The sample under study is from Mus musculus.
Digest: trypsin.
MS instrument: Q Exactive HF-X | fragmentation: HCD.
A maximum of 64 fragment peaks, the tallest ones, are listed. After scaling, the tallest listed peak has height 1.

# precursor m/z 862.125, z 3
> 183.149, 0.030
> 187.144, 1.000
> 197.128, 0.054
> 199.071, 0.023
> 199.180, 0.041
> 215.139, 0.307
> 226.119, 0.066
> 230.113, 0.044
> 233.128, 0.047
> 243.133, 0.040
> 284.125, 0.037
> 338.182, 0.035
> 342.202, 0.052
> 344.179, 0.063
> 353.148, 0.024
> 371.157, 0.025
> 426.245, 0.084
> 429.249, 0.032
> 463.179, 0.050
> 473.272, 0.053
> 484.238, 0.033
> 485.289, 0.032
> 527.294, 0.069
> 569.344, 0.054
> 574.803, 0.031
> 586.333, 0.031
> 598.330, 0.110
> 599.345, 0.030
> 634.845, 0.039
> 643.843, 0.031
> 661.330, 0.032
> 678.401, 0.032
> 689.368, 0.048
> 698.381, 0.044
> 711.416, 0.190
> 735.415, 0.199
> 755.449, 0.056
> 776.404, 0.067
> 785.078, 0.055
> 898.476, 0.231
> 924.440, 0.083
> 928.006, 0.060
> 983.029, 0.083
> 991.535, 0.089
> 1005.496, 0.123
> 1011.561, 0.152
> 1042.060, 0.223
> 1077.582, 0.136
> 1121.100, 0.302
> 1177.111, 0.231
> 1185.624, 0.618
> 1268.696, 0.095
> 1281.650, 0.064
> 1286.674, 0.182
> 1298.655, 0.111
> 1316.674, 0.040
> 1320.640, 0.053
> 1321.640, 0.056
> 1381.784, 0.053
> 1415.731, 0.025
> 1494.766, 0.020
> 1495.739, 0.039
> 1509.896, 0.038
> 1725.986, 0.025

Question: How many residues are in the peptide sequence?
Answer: It contains 22 residues.

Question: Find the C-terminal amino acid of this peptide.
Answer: Arginine [R].

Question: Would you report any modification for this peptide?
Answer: No, none.

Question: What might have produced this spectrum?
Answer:
  TIESATQQTDKLKELYGQVLYR (very strong)

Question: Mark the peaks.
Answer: a2 = 187.144, b2-H2O = 197.128, b2 = 215.139, internal-TQ = 230.113, internal-IE = 243.133, y2 = 338.182, b3 = 344.179, b5-H2O = 484.238, y10++ = 634.845, y5 = 678.401, y6 = 735.415, y12++ = 755.449, y7 = 898.476, y16-NH3++ = 983.029, y16++ = 991.535, y8 = 1011.561, y17++ = 1042.060, y18++ = 1077.582, y19++ = 1121.100, y20-NH3++ = 1177.111, y20++ = 1185.624, y10 = 1268.696, b12-H2O = 1298.655, b12 = 1316.674, y11 = 1381.784, y12 = 1509.896

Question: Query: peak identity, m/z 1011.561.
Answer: The ion at m/z 1011.561 is y8, corresponding to the last 8 residues (LYGQVLYR), charge 1+.